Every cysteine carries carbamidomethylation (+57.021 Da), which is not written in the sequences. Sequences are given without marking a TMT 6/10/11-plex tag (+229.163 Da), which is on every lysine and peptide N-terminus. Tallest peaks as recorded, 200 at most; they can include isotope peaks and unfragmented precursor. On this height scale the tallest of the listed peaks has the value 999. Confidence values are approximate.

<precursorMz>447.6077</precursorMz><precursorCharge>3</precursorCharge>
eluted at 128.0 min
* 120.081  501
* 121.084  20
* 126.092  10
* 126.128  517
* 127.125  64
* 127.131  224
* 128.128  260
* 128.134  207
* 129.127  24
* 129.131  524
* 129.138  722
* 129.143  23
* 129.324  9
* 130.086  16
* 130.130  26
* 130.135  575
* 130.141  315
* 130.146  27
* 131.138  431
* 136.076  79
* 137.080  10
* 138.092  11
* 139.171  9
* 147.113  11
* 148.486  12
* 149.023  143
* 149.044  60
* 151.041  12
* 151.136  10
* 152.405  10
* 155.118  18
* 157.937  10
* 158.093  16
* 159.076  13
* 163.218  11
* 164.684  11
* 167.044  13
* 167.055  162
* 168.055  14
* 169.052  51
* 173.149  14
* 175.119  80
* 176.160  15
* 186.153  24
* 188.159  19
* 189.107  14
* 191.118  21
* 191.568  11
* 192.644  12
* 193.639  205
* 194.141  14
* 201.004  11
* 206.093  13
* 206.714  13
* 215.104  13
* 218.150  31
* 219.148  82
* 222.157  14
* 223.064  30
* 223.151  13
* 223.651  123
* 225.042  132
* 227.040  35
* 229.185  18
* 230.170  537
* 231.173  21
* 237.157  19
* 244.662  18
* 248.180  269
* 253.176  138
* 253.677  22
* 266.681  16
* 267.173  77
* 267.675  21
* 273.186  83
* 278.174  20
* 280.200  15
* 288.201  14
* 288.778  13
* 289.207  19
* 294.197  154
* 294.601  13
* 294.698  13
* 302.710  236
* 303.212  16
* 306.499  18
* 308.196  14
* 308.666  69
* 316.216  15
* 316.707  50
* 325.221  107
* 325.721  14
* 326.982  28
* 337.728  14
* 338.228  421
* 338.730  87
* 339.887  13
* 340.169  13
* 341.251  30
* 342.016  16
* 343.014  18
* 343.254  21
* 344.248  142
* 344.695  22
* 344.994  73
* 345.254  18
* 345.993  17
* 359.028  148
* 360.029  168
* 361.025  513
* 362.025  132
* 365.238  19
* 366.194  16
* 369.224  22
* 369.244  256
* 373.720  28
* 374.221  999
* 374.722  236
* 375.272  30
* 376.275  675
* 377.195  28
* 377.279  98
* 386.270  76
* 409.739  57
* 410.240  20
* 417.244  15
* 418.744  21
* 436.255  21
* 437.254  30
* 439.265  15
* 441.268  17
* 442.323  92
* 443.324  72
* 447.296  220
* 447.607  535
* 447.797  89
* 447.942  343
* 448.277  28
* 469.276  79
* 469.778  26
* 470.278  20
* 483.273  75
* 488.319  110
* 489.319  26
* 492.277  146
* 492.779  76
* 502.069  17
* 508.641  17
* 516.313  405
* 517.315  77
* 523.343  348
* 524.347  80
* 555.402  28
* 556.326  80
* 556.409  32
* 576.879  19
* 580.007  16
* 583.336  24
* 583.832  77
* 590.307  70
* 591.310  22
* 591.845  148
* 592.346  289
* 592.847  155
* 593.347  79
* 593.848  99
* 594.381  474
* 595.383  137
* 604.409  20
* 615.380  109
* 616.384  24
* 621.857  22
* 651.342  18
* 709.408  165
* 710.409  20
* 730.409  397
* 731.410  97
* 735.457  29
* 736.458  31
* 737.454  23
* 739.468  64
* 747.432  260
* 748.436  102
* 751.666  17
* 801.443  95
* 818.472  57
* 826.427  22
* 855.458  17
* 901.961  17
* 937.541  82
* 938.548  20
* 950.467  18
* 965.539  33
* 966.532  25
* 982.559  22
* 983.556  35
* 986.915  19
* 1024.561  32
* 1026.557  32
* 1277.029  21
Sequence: RFVDAFK
Confidence: 99%
Also possible: nothing close
Modifications: only the fixed ones
Mass error: -0.4 ppm
Bond coverage: 6 of 6
Precursor neutral mass: 1339.801 Da
Order taken from the database: none
Ion assignments: 120.081 (imm(F)), 121.084 (imm(F) iso1), 126.128 (reporter ion), 127.125 (reporter ion), 127.131 (reporter ion), 128.128 (reporter ion), 128.134 (reporter ion), 129.127 (reporter ion), 129.131 (reporter ion), 129.138 (reporter ion), 129.143 (reporter ion), 130.130 (reporter ion), 130.135 (reporter ion), 130.141 (reporter ion), 130.146 (reporter ion), 131.138 (reporter ion), 193.639 (b1++), 194.141 (b1++ iso1), 215.104 (internal VD), 230.170 (cleaved tag), 231.173 (cleaved tag iso1), 267.173 (b2++), 267.675 (b2++ iso1), 308.196 (b3-NH3++), 316.707 (b3++), 374.221 (b4++), 374.722 (b4++ iso1), 376.275 (y1), 377.279 (y1 iso1), 386.270 (b1), 409.739 (b5++), 410.240 (b5++ iso1), 447.607 (prec+++), 447.942 (prec+++ iso1), 448.277 (prec+++ iso2), 483.273 (b6++), 516.313 (b2-NH3), 517.315 (b2-NH3 iso1), 523.343 (y2), 524.347 (y2 iso1), 594.381 (y3), 595.383 (y3 iso1), 604.409 (a3), 615.380 (b3-NH3), 616.384 (b3-NH3 iso1), 709.408 (y4), 710.409 (y4 iso1), 730.409 (b4-NH3), 731.410 (b4-NH3 iso1), 747.432 (b4), 748.436 (b4 iso1), 801.443 (b5-NH3), 818.472 (b5), 937.541 (y6-H2O), 938.548 (y6-H2O iso1), 965.539 (b6)

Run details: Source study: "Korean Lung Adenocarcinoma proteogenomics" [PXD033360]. The sample comes from Homo sapiens. The sample: material: lung tissue; clinical group: never-smoker lung adenocarcinoma without EGFR or ALK alteration; extract: tryptic peptides, high-pH reversed-phase fraction, global proteome; fraction: 22. Protease: trypsin. Recorded with HCD fragmentation (instrument: Q Exactive).